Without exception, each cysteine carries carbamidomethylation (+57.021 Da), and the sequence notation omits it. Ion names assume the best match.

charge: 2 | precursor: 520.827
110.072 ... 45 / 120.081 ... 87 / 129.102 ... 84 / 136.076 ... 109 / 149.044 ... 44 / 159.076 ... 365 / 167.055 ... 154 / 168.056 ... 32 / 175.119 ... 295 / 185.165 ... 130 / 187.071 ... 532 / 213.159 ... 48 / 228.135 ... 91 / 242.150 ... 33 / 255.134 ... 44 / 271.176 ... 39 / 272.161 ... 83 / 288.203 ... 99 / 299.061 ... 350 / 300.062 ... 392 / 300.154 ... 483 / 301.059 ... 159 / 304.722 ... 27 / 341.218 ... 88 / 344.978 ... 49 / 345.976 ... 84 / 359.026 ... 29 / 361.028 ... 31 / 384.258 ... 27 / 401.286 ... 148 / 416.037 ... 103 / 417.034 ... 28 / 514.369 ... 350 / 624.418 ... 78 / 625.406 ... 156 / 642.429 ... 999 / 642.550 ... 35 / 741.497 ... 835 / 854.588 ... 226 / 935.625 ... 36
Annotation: no ion series assigned
Peptide: no confident match
Neutral mass: 1039.639 Da

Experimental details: Digestion: trypsin. The instrument used was Q Exactive.